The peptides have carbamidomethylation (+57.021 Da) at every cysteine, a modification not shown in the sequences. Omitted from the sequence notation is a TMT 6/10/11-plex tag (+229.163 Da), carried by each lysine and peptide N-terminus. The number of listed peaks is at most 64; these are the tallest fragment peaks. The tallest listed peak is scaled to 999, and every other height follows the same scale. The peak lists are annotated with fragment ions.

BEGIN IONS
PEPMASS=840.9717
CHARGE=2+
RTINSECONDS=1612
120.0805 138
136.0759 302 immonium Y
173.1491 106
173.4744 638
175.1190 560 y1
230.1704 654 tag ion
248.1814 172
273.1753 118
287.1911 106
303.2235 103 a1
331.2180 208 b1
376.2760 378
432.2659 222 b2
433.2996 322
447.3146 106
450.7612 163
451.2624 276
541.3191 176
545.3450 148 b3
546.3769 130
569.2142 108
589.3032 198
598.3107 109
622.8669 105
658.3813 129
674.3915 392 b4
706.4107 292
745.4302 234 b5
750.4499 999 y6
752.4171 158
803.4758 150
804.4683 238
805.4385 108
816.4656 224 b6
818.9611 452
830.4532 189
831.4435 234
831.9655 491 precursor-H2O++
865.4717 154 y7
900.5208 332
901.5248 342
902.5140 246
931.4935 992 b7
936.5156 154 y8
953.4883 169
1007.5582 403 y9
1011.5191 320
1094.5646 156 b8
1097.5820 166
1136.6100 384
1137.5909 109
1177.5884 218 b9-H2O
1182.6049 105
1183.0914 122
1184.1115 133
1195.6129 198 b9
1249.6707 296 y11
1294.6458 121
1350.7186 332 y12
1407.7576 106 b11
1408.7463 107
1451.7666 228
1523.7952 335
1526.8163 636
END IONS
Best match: TTLEAADYTVLVR [99%]
Calculated mass: 1679.9297 Da
Error: -0.5 ppm
Intensity explained: 45%
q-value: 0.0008
Protein's organism: Chlamydomonas reinhardtii
Residues whose order the peaks leave open: V10-L11

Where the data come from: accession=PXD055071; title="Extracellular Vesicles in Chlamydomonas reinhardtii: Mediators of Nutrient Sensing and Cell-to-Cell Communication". Organism of origin: Chlamydomonas reinhardtii. The sample: material: extracellular vesicles from culture medium. Proteolysis: trypsin. Instrument used: Orbitrap Fusion. Fragmentation used: HCD.